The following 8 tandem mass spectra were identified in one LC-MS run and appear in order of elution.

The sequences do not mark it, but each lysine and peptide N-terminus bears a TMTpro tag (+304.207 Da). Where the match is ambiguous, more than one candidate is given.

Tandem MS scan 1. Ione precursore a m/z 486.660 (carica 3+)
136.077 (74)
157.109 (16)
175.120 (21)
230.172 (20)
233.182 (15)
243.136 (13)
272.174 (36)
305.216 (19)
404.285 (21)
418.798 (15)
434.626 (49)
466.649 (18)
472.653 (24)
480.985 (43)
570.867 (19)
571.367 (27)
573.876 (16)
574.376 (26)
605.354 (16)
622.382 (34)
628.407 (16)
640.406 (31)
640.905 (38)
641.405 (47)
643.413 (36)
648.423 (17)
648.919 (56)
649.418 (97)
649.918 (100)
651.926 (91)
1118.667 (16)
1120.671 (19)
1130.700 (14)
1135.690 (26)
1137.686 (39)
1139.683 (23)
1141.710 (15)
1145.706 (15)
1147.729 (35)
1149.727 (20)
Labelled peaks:
ion	m/z
precursor-NH3+++	480.99
y2	272.17
y5	622.38
y1	175.12
b1	404.29
cleaved tag	305.22
y1-H2O	157.11
y5-NH3	605.35
b2++	418.80
Suggested sequence: VKPPRPR
Posterior probability: 0.90
Mods: only the fixed ones
Chemical formula: C54[13C]14H118N16[15N]4O14
Explained intensity: 17%
Observed mass: 1456.958 Da

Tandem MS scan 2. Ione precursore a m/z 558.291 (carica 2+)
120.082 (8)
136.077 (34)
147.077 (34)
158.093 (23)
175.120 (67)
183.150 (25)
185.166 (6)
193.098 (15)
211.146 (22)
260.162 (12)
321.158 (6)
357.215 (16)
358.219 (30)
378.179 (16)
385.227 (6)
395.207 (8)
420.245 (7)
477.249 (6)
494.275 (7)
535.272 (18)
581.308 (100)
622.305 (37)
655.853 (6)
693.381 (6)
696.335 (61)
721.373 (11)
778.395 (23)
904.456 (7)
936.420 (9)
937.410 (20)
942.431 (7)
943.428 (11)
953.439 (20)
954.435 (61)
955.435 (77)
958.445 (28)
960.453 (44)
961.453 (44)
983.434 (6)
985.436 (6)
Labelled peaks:
ion	m/z
y5	581.31
y1	175.12
y6	696.34
b3	622.31
imm Y	136.08
y1-NH3	158.09
b5	778.40
b2	535.27
y3-NH3	378.18
b4	721.37
y3	395.21
b1	420.25
y4	494.28
y4-NH3	477.25
a4	693.38
y2-NH3	321.16
Suggested sequence: DDSVGYR
Posterior probability: 0.99
Mods: only the fixed ones
Chemical formula: C41[13C]7H75N11[15N]2O17
Explained intensity: 45%
Observed mass: 1114.567 Da

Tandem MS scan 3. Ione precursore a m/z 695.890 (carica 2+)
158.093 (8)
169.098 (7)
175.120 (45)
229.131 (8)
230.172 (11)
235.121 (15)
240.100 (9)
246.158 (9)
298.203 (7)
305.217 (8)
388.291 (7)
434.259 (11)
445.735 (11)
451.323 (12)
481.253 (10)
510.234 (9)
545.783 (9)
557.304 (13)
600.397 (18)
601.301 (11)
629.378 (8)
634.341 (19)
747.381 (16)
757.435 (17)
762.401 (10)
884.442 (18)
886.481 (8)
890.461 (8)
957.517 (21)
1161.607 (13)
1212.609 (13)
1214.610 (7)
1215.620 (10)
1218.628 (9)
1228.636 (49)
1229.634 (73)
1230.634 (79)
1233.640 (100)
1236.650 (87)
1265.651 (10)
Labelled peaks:
ion	m/z
y1	175.12
y9	957.52
b3	634.34
y7	757.44
b1	434.26
b4	762.40
y2	246.16
b5	890.46
cleaved tag	305.22
y6	629.38
y2-NH3	229.13
y8	886.48
y1-NH3	158.09
Suggested sequence: EAEQQAALAR
Posterior probability: 0.99
Mods: only the fixed ones
Chemical formula: C52[13C]7H100N16[15N]2O20
Explained intensity: 22%
Observed mass: 1389.765 Da

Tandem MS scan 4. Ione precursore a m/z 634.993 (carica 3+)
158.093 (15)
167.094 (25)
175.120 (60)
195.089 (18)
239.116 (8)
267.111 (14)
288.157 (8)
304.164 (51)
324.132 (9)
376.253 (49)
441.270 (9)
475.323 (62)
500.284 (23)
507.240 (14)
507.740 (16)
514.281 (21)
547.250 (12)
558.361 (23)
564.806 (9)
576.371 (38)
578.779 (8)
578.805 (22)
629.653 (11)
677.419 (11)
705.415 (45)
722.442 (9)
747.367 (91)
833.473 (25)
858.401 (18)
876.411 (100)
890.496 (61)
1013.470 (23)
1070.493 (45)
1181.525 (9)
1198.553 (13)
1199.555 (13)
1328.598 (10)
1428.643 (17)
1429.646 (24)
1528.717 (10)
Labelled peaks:
ion	m/z
y7	876.41
y6	747.37
b2	475.32
b6	890.50
y1	175.12
y2	304.16
b1	376.25
b4	705.42
y9	1070.49
b3	576.37
b5	833.47
int(GH-CO)	167.09
y12 isotope	1429.65
b3-H2O	558.36
y8	1013.47
b8++	578.81
b7++	514.28
int(GH)	195.09
y7-H2O	858.40
y12	1428.64
y8++ isotope	507.74
y1-NH3	158.09
y8++	507.24
int(HE)	267.11
y10 isotope	1199.56
y10	1198.55
y4	547.25
a4	677.42
y10-NH3	1181.53
int(GHE)	324.13
int(HE-CO)	239.12
Suggested sequence: AVTEQGHELSNEER
Posterior probability: 0.99
Mods: only the fixed ones
Chemical formula: C72[13C]7H128N22[15N]2O30
Explained intensity: 91%
Observed mass: 1901.957 Da

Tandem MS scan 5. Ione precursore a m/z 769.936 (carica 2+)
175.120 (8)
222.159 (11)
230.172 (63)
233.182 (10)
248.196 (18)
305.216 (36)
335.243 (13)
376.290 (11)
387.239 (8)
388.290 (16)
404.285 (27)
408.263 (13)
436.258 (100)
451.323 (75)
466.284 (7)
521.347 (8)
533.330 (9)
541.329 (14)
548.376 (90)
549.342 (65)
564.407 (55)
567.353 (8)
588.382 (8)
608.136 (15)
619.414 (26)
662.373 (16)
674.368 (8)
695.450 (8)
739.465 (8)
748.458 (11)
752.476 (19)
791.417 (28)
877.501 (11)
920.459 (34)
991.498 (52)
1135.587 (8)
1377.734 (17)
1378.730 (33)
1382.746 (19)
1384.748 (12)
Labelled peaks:
ion	m/z
y2	548.38
y1	451.32
b6	991.50
cleaved tag	305.22
b5	920.46
b4	791.42
b1	404.29
y3	619.41
b3	662.37
y4	748.46
y5	877.50
a1	376.29
b2	533.33
y7	1135.59
Suggested sequence: VEEEEAPK
Posterior probability: 0.99
Mods: only the fixed ones
Chemical formula: C55[13C]14H113N11[15N]4O23
Explained intensity: 43%
Observed mass: 1537.857 Da

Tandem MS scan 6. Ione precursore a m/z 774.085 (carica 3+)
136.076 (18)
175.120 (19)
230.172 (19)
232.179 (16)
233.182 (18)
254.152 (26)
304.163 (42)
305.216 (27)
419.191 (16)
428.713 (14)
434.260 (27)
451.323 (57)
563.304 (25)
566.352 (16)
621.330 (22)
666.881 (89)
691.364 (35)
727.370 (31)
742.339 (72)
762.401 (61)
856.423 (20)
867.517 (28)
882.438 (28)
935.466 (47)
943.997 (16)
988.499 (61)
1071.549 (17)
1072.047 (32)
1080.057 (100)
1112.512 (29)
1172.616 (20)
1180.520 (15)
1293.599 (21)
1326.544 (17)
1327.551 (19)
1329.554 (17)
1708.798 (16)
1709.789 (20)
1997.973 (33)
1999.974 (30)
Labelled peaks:
ion	m/z
y9++	666.88
b4	762.40
b6	988.50
y1	451.32
b14++	935.47
b3	691.36
b10++	727.37
y5	867.52
cleaved tag	305.22
b1	434.26
b2	563.30
b8++	621.33
y2	566.35
y14++	944.00
Suggested sequence: EEQAPEPRPDTTVDK
Posterior probability: 0.99
Mods: only the fixed ones
Chemical formula: C87[13C]14H164N22[15N]4O35
Explained intensity: 44%
Observed mass: 2319.233 Da

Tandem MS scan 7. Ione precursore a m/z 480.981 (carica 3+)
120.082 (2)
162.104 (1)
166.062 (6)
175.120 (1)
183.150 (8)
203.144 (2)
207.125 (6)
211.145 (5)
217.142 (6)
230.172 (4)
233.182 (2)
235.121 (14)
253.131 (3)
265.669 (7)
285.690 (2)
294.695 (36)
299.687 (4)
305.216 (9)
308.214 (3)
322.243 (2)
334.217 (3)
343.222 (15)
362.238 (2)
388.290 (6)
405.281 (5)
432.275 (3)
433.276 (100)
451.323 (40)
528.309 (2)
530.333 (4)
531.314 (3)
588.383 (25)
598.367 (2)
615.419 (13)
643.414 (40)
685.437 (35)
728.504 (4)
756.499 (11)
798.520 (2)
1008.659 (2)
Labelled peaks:
ion	m/z
b1	433.28
y1	451.32
b3	643.41
y2++	294.70
y3	685.44
y2	588.38
y3++	343.22
int(PH)	235.12
a3	615.42
b4	756.50
cleaved tag	305.22
int(PL-CO)	183.15
int(PH-CO)	207.13
a1	405.28
int(PL)	211.15
a4	728.50
b2	530.33
y4	798.52
y6	1008.66
Suggested sequence: QPLLPHK
Posterior probability: 0.99
Mods: only the fixed ones
Chemical formula: C55[13C]14H115N13[15N]4O15
Explained intensity: 85%
Observed mass: 1439.921 Da

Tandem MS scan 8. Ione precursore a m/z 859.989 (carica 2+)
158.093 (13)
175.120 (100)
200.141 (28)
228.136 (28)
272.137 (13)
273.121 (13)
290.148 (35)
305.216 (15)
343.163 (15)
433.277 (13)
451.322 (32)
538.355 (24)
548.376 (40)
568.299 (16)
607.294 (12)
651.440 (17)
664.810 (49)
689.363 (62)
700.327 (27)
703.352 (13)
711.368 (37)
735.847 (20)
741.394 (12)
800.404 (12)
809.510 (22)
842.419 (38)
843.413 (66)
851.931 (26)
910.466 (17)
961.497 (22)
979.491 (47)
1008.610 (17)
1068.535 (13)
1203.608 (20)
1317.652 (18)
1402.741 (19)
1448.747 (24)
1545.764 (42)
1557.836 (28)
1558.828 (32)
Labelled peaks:
ion	m/z
b4	711.37
y1	451.32
y2	538.36
y5	809.51
y7	1008.61
y3	651.44
b6	910.47
cleaved tag	305.22
b8	1068.54
b2	433.28
Suggested sequence: GAYDAQGTLSK
Posterior probability: 0.99
Mods: only the fixed ones
Chemical formula: C63[13C]14H125N15[15N]4O24
Explained intensity: 19%
Observed mass: 1717.963 Da

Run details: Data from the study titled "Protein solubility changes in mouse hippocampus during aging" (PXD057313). The origin of the sample is Mus musculus. Conditions of this sample: run type: fraction series; material: hippocampus; fraction: 15. Proteolytic enzyme: trypsin. Instrument used: Orbitrap Exploris 480. Fragmentation used: HCD.